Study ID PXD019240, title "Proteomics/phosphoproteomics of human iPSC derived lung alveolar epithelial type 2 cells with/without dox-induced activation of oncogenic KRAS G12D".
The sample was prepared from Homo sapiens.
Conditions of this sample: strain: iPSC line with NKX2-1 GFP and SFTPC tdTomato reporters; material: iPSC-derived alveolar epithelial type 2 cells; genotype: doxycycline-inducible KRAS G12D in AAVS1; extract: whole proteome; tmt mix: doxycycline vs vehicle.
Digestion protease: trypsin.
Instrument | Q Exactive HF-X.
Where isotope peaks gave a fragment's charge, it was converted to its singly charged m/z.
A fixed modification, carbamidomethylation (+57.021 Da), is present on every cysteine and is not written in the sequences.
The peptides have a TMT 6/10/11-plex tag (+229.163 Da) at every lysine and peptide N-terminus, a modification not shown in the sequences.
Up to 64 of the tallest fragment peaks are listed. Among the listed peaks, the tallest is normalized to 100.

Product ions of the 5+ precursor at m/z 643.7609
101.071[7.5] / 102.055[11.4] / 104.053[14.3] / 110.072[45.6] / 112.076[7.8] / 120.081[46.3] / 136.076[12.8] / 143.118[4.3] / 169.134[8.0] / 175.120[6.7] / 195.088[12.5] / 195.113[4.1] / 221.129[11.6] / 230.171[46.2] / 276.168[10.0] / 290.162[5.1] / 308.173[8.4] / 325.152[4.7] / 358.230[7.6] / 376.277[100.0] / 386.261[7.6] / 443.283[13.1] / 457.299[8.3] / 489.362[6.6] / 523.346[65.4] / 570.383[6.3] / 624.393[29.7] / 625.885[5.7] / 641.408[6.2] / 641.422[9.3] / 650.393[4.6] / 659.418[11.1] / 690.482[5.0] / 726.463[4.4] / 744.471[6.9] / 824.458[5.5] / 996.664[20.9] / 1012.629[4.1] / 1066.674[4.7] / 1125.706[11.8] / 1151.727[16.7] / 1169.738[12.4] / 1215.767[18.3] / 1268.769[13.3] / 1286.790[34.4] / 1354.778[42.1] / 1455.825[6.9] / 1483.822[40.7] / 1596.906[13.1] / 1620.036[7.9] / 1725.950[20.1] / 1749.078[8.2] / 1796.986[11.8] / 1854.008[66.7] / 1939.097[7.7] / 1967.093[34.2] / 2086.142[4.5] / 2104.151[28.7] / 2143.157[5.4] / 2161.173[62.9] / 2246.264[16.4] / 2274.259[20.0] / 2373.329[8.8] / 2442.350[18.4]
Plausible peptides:
1. GVGPVKENDEIEAGIHGLVSMTFK | 0.99
Mods: only the fixed ones
Monoisotopic mass: 3213.7676 Da
Precursor mass error: +0.2 ppm
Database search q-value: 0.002
Taxon: Homo sapiens
Ions assigned: 102.055 immonium E, 104.053 immonium M, 110.072 immonium H, 120.081 immonium F, 195.088 int. HG, 230.171 tag ion, 308.173 int. GIH, 376.277 y1, 386.261 b2, 443.283 b3, 523.346 y2, 624.393 y3, 824.458 y5-H2O, 996.664 b6, 1125.706 b7, 1354.778 b9, 1455.825 a10, 1483.822 b10, 1596.906 b11, 1725.950 b12, 1796.986 b13, 1854.008 b14, 1939.097 a15, 1967.093 b15, 2086.142 b16-H2O, 2104.151 b16, 2143.157 b17-H2O, 2161.173 b17, 2246.264 a18, 2274.259 b18, 2373.329 b19, 2442.350 b20-H2O